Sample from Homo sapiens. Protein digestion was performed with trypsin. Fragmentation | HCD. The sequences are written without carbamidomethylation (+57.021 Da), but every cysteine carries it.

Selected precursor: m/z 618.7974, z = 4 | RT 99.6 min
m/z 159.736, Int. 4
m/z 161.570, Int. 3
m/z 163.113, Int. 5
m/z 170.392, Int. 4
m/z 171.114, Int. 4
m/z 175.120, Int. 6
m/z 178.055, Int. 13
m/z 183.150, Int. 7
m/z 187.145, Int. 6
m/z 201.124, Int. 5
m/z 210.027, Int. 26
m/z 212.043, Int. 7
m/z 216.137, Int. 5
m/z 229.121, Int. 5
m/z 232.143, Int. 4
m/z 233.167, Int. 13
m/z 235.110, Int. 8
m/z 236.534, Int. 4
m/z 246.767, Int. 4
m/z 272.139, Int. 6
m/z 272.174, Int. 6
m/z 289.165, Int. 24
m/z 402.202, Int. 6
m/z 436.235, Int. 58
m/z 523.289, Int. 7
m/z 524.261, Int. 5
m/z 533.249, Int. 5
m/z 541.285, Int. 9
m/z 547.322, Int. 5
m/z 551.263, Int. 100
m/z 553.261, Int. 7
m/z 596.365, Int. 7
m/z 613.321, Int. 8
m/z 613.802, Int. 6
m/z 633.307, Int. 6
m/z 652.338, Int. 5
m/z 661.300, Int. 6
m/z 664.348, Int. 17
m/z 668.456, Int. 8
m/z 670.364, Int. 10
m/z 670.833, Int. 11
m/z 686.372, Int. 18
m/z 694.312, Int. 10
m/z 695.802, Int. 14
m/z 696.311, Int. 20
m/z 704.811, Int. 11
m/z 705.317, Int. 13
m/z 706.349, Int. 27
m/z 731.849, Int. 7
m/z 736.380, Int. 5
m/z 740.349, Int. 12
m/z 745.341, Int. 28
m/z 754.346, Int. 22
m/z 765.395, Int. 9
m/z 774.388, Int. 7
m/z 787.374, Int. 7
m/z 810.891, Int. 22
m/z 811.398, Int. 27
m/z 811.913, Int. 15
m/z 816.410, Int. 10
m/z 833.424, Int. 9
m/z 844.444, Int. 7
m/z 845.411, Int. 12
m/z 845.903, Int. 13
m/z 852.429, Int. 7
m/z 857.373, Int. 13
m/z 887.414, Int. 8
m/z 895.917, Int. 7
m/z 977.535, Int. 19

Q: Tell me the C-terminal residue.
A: Arginine, symbol R.

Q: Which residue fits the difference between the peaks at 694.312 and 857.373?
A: The observed gap, 163.061, agrees with the residue mass of tyrosine (Y), 163.063.

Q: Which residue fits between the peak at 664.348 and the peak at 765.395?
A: A residue mass of 101.048, that of threonine (T), matches the observed gap of 101.047.

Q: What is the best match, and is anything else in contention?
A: SKADEYYPEHTSVLSTIDFGGR (secure, 99%)

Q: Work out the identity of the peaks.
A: 175.120 -> y1 +R | 232.143 -> y2 +G | 289.165 -> y3 +G | 436.235 -> y4 +F | 551.263 -> y5 +D | 664.348 -> y6 +I | 765.395 -> y7 +T | 852.429 -> y8 +S | 216.137 -> b2 +SK | 402.202 -> b4 +AD | 694.312 -> b6 +EY | 857.373 -> b7 +Y | 661.300 -> b11(2+) | 704.811 -> b12(2+) +S | 754.346 -> b13(2+) +V | 810.891 -> b14(2+) +L | 272.139 -> y3-NH3 | 533.249 -> y5-H2O | 695.802 -> b12-H2O(2+) | 745.341 -> b13-H2O(2+) | 895.917 -> b16-H2O(2+) | 201.124 -> int. LS | 229.121 -> int. ID | 705.317 -> b12(2+) M+1 | 811.398 -> b14(2+) M+1

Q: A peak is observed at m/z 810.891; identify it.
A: m/z: 810.891 | Ion: b14(2+) | Description: the first 14 residues (SKADEYYPEHTSVL), charge 2+

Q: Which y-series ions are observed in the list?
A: y1, y2, y3, y4, y5, y6, y7 and y8.

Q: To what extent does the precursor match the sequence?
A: Expected m/z 618.7974; deviation 0.0 ppm.